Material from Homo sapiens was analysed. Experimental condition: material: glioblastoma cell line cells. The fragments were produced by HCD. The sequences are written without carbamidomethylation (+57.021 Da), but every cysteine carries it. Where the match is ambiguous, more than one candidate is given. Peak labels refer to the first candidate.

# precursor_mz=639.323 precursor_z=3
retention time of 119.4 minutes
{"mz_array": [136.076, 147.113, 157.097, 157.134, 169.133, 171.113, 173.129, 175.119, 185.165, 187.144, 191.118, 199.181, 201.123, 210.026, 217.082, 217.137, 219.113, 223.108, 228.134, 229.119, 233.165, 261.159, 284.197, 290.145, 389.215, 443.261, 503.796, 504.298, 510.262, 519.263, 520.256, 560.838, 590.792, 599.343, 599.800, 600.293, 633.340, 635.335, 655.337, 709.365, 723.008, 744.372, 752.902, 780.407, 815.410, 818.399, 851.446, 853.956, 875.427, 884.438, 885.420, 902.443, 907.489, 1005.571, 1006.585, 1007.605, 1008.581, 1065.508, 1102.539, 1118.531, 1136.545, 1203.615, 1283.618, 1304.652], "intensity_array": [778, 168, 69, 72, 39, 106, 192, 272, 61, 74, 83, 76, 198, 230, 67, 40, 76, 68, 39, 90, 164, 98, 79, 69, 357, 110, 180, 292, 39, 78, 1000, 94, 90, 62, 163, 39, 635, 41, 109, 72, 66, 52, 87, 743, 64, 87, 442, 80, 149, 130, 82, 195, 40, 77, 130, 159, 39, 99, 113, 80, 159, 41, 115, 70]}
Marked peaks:
  175.119 y1 +R
  290.145 y2 +D
  389.215 y3 +V
  520.256 y4 +M
  633.340 y5 +L
  780.407 y6 +F
  851.446 y7 +A
  229.119 b2 +LD
  599.343 b5 +KEL
  815.410 b7 +SE
  902.443 b8 +S
  1065.508 b9 +Y
  1136.545 b10 +A
  1283.618 b11 +F
  884.438 b8-H2O
  885.420 b8-NH3
  1118.531 b10-H2O
  201.123 a2
  191.118 internal AF-CO
  217.082 internal SE
  219.113 internal AF
  233.165 internal FL-CO
  261.159 internal FL
  136.076 immonium Y
Plausible peptides: {"LDKELSESYAFLMVDR": 0.99}
Modified residues: none; Elemental formula: C85H134N20O28S; Monoisotopic mass: 1914.9397 Da; Explained intensity: 61%; Protein match: Protein TASOR (TASOR, Q9UK61); Location: 173-188; Organism: Homo sapiens; Precursor neutral mass: 1914.947 Da; Stretches of unproven order: L1-D2, K3-L5, S6-E7